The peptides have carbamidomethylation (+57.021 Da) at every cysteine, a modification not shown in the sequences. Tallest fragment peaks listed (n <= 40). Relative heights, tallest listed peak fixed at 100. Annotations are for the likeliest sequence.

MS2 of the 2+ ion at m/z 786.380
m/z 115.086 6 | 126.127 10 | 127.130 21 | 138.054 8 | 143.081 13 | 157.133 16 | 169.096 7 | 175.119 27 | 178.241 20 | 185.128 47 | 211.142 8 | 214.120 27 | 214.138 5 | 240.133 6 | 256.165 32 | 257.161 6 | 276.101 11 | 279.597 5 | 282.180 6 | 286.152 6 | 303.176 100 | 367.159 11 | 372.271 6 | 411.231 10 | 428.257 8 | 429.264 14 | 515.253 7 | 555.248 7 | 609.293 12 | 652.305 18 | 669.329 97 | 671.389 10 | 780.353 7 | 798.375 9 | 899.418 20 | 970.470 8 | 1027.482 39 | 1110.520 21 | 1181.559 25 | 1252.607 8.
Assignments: y1 = 175.119, y3 = 303.176, y5 = 515.253, y7 = 669.329, y8 = 798.375, y9 = 899.418, y10 = 970.470, y11 = 1027.482, b2 = 185.128, b3 = 256.165, y3-17 = 286.152, y6-17 = 555.248, y7-17 = 652.305, y8-18 = 780.353, y12-64 = 1110.520, y13-64 = 1181.559, a2 = 157.133, int. AA-28 = 115.086, int. AA = 143.081, int. AAA = 214.120, int. AM[Oxidation]G = 276.101, int. PGPD = 367.159
Peptide call: LAAAAM[Oxidation]GATEPGPDGAR
Reliability: 0.99
Explained intensity: 77%; Cleavages seen: 10 of 16; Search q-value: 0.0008; Organism: Actinosynnema pretiosum; Measured neutral mass: 1570.745 Da; Order taken from the database: L1-A2, A4-M6, P11-G12, P13-D14, G15-A16

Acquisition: The material is from Actinosynnema pretiosum. Recorded for this sample: strain: ATCC 31280; material: mycelium cell lysate; genotype: wild type; extract: photoaffinity probe pull-down, streptavidin enrichment; tmt mix: dead-YNE control probe (126) and QG-YNE AP-3 probe (127). For digestion, trypsin was used. Spectra were acquired by HCD fragmentation; the instrument was Orbitrap Fusion Lumos.